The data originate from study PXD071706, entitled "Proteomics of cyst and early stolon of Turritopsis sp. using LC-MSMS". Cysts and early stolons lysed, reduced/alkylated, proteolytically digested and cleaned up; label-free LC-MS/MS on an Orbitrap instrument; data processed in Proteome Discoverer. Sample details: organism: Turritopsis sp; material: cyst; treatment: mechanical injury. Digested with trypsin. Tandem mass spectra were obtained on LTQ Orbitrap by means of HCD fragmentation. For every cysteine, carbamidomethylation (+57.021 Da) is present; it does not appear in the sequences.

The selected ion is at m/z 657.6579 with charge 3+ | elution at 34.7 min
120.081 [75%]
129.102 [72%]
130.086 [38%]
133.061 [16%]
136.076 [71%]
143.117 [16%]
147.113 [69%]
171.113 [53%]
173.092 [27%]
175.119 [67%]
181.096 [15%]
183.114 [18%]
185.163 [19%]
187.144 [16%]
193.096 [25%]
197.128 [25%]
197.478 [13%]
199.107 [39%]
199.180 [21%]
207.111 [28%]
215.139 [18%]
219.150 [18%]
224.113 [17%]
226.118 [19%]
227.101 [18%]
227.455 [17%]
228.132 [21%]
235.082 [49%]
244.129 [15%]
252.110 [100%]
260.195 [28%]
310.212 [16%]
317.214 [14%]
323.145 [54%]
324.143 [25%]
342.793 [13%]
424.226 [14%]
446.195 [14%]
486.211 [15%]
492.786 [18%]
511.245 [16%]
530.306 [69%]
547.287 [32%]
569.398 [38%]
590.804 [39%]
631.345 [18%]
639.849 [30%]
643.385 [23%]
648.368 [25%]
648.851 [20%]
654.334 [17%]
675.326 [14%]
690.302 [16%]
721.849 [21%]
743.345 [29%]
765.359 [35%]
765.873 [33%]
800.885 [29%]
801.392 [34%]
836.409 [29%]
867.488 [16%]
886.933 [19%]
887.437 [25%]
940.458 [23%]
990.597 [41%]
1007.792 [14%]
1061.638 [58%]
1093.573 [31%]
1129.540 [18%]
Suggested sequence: TPTAASFDSPESHIGVAQR
Match probability: 99%
Formula: C84H131N25O30 | Precursor neutral mass: 1969.952 Da | Residues the ladder does not order: T1-P2, F7-D8, P10-E11, S12-H13, G15-Q18
Peak assignments: immonium F at 120.081, y5 at 530.306, y1 at 175.119, a2 at 171.113, b2 at 199.107, y11²⁺ at 590.804, y14²⁺ at 765.359, y15²⁺ M+1 at 801.392, y10²⁺ at 547.287, y10 at 1093.573, y16²⁺ at 836.409, y15²⁺ at 800.885, y17²⁺ M+1 at 887.437, y6 at 643.385, y13²⁺ at 721.849, int. GVA at 228.132, y17²⁺ at 886.933, int. TAA-H2O at 226.118, y8 at 867.488, b6-H2O at 511.245, int. TAA at 244.129, b2-H2O at 181.096, b5-H2O at 424.226